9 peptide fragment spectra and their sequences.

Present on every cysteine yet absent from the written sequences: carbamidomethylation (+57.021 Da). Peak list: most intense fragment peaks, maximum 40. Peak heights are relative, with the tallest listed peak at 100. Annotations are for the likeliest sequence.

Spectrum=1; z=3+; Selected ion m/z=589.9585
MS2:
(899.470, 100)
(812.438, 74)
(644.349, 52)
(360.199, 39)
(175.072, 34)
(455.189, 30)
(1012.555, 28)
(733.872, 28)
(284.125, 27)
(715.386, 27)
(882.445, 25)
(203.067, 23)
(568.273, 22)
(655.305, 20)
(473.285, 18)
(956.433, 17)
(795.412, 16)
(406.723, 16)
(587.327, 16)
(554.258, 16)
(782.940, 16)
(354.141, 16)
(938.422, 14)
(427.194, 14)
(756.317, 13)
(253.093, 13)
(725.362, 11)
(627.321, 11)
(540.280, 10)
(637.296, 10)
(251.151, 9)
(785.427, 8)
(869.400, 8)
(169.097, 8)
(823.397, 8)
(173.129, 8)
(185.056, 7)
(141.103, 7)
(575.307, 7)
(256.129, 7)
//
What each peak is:
360.199  y3
473.285  y4
587.327  y5
644.349  y6
715.386  y7
812.438  y8
406.723  y8 2+
899.470  y9
1012.555  y10
575.307  y11 2+
733.872  y14 2+
203.067  b2
756.317  b7
869.400  b8
956.433  b9
627.321  y6-NH3
795.412  y8-NH3
882.445  y9-NH3
725.362  y14-NH3 2+
185.056  b2-H2O
284.125  b3-H2O
938.422  b9-H2O
175.072  a2
141.103  int(PA-CO)
169.097  int(PA)
251.151  int(HI)
253.093  int(DH)
256.129  int(SPA)
354.141  int(TDH)
455.189  int(TTDH)
Peptide candidates:
1. DSVTTDHISPAGNIARN, near certain, 99%
Intensity explained: 84%
Organism: Mus musculus
Precursor neutral mass: 1766.854 Da

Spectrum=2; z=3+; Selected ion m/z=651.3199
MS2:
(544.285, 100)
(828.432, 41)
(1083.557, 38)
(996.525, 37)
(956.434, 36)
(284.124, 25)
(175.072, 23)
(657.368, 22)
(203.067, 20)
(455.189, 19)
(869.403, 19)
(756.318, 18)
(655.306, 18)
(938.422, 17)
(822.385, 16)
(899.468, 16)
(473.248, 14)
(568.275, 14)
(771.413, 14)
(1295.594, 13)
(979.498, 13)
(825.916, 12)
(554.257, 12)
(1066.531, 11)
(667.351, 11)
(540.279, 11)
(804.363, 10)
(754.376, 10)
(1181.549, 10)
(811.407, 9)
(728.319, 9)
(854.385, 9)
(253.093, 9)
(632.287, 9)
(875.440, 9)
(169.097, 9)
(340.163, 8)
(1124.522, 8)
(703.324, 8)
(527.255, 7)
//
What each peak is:
473.248  y4
544.285  y5
657.368  y6
771.413  y7
828.432  y8
899.468  y9
996.525  y10
1083.557  y11
667.351  y13 2+
825.916  y16 2+
203.067  b2
756.318  b7
869.403  b8
956.434  b9
1124.522  b11
1181.549  b12
1295.594  b13
875.440  b17 2+
811.407  y8-NH3
979.498  y10-NH3
1066.531  y11-NH3
284.124  b3-H2O
938.422  b9-H2O
175.072  a2
728.319  a7
169.097  int(PA)
253.093  int(DH)
340.163  int(PAGN)
455.189  int(TTDH)
Peptide candidates:
1. DSVTTDHISPAGNIARNSP, near certain, 99%
Intensity explained: 83%
Organism: Mus musculus
Precursor neutral mass: 1950.938 Da

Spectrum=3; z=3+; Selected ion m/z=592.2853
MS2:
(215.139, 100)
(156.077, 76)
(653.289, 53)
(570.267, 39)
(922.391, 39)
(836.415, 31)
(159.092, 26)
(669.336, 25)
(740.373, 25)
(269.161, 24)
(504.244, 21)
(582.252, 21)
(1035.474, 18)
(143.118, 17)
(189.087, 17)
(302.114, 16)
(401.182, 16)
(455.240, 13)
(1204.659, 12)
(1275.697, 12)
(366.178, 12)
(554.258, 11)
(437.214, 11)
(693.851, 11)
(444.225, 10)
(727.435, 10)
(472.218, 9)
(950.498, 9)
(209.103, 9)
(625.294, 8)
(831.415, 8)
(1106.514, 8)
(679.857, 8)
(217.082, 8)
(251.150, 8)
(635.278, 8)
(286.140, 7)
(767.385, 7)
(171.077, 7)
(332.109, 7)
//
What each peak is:
156.077  y1
269.161  y2
455.240  y3
570.267  y4
669.336  y5
740.373  y6
217.082  b2
332.109  b3
582.252  b5
653.289  b6
922.391  b9
1035.474  b10
1106.514  b11
251.150  y2-H2O
635.278  b6-H2O
189.087  a2
554.258  a5
625.294  a6
209.103  int(HA)
286.140  int(DGL)
302.114  int(DW)
366.178  int(DLH)
401.182  int(VDW)
437.214  int(DLHA)
472.218  int(AVDW)
159.092  imm(W)
Peptide candidates:
1. SEDLHAPDGLAVDWIH, near certain, 99%
Intensity explained: 66%
Organism: Mus musculus
Precursor neutral mass: 1773.834 Da

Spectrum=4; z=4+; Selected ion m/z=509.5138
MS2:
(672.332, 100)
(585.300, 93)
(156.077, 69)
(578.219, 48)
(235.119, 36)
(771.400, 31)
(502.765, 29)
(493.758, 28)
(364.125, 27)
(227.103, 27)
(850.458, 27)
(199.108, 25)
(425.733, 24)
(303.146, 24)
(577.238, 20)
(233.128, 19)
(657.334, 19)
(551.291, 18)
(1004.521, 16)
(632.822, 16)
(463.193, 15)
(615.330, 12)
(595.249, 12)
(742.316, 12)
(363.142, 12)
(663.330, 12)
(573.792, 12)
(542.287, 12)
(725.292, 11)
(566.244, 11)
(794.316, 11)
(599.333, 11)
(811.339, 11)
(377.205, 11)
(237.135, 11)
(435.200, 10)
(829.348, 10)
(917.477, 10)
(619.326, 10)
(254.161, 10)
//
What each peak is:
585.300  y5
672.332  y6
771.400  y7
657.334  b5
1004.521  b8
502.765  b8 2+
551.291  b9 2+
632.822  b10 2+
493.758  b8-H2O 2+
542.287  b9-H2O 2+
254.161  int(PR)
577.238  int(EYHF)
Peptide candidates:
1. KVEYHFLSPYVSPRESP, very likely, 90%
Intensity explained: 42%
Organism: Mus musculus
Precursor neutral mass: 2034.026 Da

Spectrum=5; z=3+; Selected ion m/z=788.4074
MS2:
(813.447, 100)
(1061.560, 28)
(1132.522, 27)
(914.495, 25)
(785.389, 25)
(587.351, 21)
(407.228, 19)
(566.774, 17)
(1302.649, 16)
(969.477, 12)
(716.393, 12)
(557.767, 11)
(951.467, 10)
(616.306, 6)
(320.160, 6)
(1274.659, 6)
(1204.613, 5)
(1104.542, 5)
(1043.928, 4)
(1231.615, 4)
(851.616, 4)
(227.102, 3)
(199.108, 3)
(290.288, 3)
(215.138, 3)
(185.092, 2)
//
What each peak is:
587.351  y5
716.393  y6
813.447  y7
407.228  y7 2+
914.495  y8
1061.560  y9
785.389  b7
969.477  b9
566.774  b10 2+
1231.615  b11
616.306  b11 2+
1302.649  b12
951.467  b9-H2O
557.767  b10-H2O 2+
185.092  int(PS)
199.108  int(TP)
215.138  int(IT)
227.102  int(PE)
320.160  int(AFT)
Peptide candidates:
1. DQGNRITPSYVAFTPEGERLI, very likely, 90%
Intensity explained: 86%
Organism: Mus musculus
Precursor neutral mass: 2362.200 Da

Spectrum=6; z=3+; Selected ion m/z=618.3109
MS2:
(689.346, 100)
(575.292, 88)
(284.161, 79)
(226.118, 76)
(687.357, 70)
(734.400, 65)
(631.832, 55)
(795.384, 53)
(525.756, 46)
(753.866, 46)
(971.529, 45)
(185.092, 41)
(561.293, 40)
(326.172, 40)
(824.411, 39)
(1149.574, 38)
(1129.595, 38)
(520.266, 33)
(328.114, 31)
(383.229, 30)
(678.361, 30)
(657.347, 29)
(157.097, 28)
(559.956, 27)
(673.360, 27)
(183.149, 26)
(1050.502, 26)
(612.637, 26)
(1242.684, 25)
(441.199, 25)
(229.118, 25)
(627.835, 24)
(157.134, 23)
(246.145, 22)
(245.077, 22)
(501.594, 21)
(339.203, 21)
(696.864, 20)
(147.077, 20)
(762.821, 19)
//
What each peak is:
246.145  y2
824.411  b7
1050.502  b9
525.756  b9 2+
1149.574  b10
575.292  b10 2+
631.832  b11 2+
689.346  b12 2+
753.866  b13 2+
229.118  y2-NH3
795.384  b14-H2O 2+
612.637  prec-NH3 3+
326.172  int(PEV)
Peptide candidates:
1. GTKRYM(+15.99)APEVLDETIN, very likely, 90%
Intensity explained: 39%
Organism: Mus musculus
Precursor neutral mass: 1851.911 Da

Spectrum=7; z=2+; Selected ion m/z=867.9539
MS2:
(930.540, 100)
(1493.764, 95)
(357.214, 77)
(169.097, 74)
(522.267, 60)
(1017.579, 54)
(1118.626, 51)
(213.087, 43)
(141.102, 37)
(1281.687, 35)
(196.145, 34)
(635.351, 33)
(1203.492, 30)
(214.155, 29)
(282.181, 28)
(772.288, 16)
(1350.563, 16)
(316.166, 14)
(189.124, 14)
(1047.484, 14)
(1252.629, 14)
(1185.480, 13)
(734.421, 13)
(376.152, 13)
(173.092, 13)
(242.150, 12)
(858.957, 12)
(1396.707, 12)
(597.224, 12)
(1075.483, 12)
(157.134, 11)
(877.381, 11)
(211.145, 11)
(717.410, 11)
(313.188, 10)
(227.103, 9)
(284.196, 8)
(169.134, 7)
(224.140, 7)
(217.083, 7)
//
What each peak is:
522.267  y4
635.351  y5
734.421  y6
930.540  y8
1017.579  y9
1118.626  y10
1281.687  y11
1396.707  y12
1493.764  y13
242.150  b2
224.140  b2-H2O
214.155  a2
858.957  prec-H2O 2+
211.145  int(LP)
213.087  int(PD)
376.152  int(PDY)
Peptide candidates:
1. QLPDYTSPVVLPYSR, near certain, 99%
Intensity explained: 54%
Organism: Mus musculus
Precursor neutral mass: 1733.893 Da

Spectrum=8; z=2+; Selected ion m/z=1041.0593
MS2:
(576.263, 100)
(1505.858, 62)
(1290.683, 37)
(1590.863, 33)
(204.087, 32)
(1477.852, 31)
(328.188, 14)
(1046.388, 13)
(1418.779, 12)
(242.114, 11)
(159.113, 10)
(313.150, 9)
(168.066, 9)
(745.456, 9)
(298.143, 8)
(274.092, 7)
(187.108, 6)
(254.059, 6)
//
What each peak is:
576.263  y7
1290.683  y14
1418.779  y15
1590.863  y17
328.188  b3
1505.858  b14
187.108  a2
1477.852  a14
242.114  int(PSG)
313.150  int(PSGA)
Peptide candidates:
1. VDLYTAKGLFRAAVPSGASTG, very likely, 90%
Intensity explained: 77%
Precursor neutral mass: 2080.104 Da

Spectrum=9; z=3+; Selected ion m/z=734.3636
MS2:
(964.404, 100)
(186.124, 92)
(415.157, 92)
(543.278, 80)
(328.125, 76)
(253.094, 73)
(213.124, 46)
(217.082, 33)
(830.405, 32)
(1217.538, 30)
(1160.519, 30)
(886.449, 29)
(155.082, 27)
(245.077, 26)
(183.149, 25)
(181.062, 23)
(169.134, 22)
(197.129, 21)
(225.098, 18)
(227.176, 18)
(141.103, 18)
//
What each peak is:
328.125  y3
415.157  y4
964.404  y9
1160.519  y11
1217.538  y12
886.449  y17 2+
245.077  b2
543.278  b5
217.082  a2
155.082  int(GP)
169.134  int(PV-CO)
186.124  int(GK)
197.129  int(PV)
225.098  int(SH)
227.176  int(LL)
253.094  int(HD)
Peptide candidates:
1. DEGKLLEAKGPVTDVAYSHDG, very likely, 90%
Intensity explained: 84%
Organism: Mus musculus
Precursor neutral mass: 2200.069 Da

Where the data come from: The spectra come from peptides that were not subjected to protease digestion. Recorded on Q Exactive.